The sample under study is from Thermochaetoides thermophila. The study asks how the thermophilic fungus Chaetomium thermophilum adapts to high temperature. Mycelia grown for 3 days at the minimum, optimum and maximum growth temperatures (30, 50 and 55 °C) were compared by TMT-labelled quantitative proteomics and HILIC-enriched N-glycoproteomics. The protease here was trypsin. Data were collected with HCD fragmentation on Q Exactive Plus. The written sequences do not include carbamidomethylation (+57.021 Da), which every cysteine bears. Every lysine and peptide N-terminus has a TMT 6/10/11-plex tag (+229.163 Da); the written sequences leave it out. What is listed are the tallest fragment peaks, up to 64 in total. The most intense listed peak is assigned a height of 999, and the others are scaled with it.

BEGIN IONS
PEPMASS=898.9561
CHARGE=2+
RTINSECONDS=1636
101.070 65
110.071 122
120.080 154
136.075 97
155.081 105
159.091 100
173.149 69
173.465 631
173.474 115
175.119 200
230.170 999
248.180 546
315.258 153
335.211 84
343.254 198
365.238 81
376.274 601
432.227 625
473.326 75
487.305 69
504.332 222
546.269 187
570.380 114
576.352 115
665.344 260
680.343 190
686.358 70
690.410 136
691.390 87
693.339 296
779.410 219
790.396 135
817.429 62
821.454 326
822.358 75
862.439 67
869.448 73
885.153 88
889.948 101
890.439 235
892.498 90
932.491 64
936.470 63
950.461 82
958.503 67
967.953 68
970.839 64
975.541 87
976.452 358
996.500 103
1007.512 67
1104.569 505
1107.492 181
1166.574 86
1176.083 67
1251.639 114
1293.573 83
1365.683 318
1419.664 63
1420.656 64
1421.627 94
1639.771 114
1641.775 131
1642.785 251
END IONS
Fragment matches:
376.274,y1
504.332,y2
690.410,y3
821.454,y4
936.470,y5
1007.512,y6
1104.569,y7
1251.639,y8
1365.683,y9
432.227,b2
546.269,b3
693.339,b4
790.396,b5
976.452,b7
1107.492,b8
1293.573,b9
1421.627,b10
487.305,y2-NH3
665.344,a4
889.948,p-H2O²⁺
890.439,p-NH3²⁺
101.070,imm(Q)
120.080,imm(F)
159.091,imm(W)
230.170,intact tag
Best candidate: SN[+0.9840]NFPADMWQK
P(correct): 0.98
Next best: none close
Modifications: deamidation on N2 | Cleavages seen: 9 of 10 | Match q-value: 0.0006 | From protein: Isovaleryl-CoA dehydrogenase-like protein (CTHT_0013310, G0S1E5) | Protein's organism: Chaetomium thermophilum | Precursor neutral mass: 1795.898 Da